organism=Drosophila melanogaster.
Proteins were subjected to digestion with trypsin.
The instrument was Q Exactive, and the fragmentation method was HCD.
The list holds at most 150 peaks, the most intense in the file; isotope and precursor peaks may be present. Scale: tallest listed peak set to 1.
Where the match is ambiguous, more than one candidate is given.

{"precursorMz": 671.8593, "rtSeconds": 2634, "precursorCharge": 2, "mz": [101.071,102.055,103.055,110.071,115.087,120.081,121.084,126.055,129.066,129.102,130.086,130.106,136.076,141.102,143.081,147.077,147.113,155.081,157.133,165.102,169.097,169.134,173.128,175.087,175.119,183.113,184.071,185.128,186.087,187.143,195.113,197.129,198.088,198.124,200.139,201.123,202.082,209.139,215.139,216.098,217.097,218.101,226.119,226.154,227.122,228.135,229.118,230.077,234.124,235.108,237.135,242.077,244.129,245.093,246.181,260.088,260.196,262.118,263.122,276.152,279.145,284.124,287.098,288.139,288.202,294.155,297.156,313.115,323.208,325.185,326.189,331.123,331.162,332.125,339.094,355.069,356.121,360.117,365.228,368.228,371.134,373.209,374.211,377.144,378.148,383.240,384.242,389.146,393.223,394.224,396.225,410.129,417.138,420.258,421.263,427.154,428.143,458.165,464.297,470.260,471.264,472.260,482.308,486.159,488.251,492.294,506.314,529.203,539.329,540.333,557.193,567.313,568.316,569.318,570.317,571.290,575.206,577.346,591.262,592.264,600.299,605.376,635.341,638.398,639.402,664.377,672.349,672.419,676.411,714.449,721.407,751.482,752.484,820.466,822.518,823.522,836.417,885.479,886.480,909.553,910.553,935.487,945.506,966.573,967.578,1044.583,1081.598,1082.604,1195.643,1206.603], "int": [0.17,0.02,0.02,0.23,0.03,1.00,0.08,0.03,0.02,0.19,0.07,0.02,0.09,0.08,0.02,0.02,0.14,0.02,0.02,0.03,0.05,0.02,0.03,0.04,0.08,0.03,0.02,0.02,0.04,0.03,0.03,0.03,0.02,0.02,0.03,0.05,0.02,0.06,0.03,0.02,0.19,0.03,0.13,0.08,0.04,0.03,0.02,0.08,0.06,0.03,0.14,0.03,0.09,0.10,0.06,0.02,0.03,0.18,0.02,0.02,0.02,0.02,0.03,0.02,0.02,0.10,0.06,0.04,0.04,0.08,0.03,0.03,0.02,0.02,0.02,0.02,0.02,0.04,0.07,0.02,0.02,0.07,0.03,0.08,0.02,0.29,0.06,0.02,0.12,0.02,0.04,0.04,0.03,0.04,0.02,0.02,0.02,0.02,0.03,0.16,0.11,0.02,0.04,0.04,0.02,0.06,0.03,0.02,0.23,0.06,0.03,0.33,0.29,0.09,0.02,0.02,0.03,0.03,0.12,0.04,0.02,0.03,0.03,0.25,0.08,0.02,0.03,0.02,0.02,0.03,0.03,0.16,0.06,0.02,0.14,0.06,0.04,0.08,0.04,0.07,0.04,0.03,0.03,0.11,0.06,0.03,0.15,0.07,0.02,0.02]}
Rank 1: FNDGSAIVGVHVK
Conf.: 0.99
Chemical formula: C60H95N17O18
Monoisotopic mass: 1341.7041 Da
Explained intensity: 53%
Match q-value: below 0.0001
Fragment annotation:
y1 +K 147.113
y2 +V 246.181
y3 +H 383.240
y4 +V 482.308
y5 +G 539.329
y6 +V 638.398
y7 +I 751.482
y8 +A 822.518
y9 +S 909.553
y10 +G 966.573
y11 +D 1081.598
y12 +N 1195.643
b2 +FN 262.118
b3 +D 377.144
y1-H2O 129.102
y1-NH3 130.086
y3-H2O 365.228
y4-H2O 464.297
b2-NH3 245.093
b3-NH3 360.117
b4-NH3 417.138
b6-NH3 575.206
a2 234.124
int AI-CO 157.133
int AI 185.128
int GSA-H2O 198.088
int ND-CO 202.082
int VH-CO 209.139
int GSA 216.098
int ND 230.077
int VH 237.135
int DGS-H2O 242.077
int DGS 260.088
int NDG 287.098
int GVH 294.155
int DGSA 331.123
int VGVH 393.223
imm(H) 110.071
imm(F) 120.081
imm(F) iso1 121.084
y1-H2O iso1 130.106
b2 iso1 263.122
b3 iso1 378.148
y3 iso1 384.242
int VGVH iso1 394.224
y5 iso1 540.333
y6 iso1 639.402
y7 iso1 752.484
y8 iso1 823.522
y9 iso1 910.553
y10 iso1 967.578
y11 iso1 1082.604